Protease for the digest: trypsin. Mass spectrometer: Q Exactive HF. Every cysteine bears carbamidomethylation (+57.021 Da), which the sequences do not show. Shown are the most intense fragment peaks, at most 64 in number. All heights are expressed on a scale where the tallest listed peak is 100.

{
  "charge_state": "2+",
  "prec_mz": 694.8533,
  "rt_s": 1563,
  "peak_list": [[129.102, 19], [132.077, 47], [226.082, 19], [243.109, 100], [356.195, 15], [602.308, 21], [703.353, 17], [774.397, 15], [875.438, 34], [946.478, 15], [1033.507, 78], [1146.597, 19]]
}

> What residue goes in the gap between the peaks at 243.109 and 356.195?
Observed difference: 113.086. Matching residue: leucine or isoleucine (L/I). Residue mass: 113.084.

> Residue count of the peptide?
The peptide has 13 residues.

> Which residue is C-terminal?
Arginine (R).

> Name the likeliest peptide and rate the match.
NQISATATPGCIR, firm

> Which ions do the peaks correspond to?
602.308 y5, 703.353 y6, 774.397 y7, 875.438 y8, 946.478 y9, 1033.507 y10, 1146.597 y11, 243.109 b2, 356.195 b3, 226.082 b2-NH3

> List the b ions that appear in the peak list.
b2 and b3.

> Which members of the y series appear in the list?
y5, y6, y7, y8, y9, y10 and y11.

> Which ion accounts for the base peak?
mz=243.109; ion=b2; description=the first 2 residues (NQ), charge 1+

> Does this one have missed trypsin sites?
None were missed.